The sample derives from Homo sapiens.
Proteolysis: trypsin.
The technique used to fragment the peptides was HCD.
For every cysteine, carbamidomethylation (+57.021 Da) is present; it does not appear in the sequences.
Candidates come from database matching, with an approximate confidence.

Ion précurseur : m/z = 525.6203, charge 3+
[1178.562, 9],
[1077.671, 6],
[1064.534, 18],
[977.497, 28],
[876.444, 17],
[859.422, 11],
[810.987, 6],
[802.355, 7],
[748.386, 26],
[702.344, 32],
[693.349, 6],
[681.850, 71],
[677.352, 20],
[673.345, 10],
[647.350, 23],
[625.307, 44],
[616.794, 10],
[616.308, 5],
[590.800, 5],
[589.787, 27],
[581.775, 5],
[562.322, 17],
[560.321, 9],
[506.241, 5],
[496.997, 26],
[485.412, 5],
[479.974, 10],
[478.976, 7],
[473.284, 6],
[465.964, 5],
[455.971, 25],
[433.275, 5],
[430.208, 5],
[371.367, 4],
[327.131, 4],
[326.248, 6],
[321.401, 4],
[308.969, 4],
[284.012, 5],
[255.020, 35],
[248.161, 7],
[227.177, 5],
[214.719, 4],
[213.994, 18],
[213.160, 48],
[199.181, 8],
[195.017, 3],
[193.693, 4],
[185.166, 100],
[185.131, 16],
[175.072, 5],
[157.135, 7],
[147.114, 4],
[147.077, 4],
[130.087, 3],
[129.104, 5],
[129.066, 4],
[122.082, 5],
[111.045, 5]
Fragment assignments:
y(1) +K 147.114
y(2) +T 248.161
y(4) +GK 433.275
y(5) +E 562.322
y(6) +D 677.352
y(7) +A 748.386
y(8) +Q 876.444
y(9) +T 977.497
y(10) +S 1064.534
y(11) +N 1178.562
y(11)^2+ 589.787
y(12)^2+ +A 625.307
y(13)^2+ +L 681.850
b(2) +VL 213.160
b(3) +L 326.248
y(1)-18 129.104
y(1)-17 130.087
y(8)-17 859.422
y(8)-17^2+ 430.208
y(12)-18^2+ 616.308
y(12)-17^2+ 616.794
y(13)-17^2+ 673.345
a(2) 185.166
internal-LA-28 157.135
internal-LA 185.131
internal-LL-28 199.181
internal-LL 227.177
Candidates, best first:
* VLLANSTQADEGKTK - 0.99
Modified residues: none
Elemental formula: C66H115N19O25
Calculated monoisotopic mass: 1573.8312 Da
Mass error: +5.0 ppm
Share of listed intensity explained: 64%
Protein match: F-box only protein 34 (FBXO34, Q9NWN3)
Protein's organism: Homo sapiens
Precursor neutral mass: 1573.839 Da
Order taken from the database: V1-L2, G12-K13